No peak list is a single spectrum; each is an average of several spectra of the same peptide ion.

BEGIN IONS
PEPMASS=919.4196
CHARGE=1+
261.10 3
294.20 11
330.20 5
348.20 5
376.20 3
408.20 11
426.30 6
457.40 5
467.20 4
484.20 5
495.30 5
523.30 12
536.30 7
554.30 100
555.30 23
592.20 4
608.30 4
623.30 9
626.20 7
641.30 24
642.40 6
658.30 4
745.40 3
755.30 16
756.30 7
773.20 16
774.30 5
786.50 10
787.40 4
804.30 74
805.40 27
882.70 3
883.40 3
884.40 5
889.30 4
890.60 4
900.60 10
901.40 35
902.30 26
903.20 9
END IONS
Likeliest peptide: DYSPYFK
Estimated confidence: 99%
Alternatives: none in contention
Modified residues: none; Elemental formula: C45H58N8O13; Backbone bonds with an ion: 5 of 6
Fragment annotation:
| m/z | ion |
|---|---|
| 554.30 | y4 |
| 804.30 | y6 |
| 901.40 | prec-18 |
| 805.40 | y6 13C |
| 641.30 | y5 |
| 555.30 | y4 13C |
| 755.30 | b6-18 |
| 773.20 | b6 |
| 294.20 | y2 |
| 623.30 | y5-18 |
| 756.30 | b6-18 13C |
| 642.40 | y5 13C |
| 774.30 | b6 13C |

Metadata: Sample: Rattus norvegicus. The experiment used CID for fragmentation. Fragment m/z values are accurate only to about 0.5.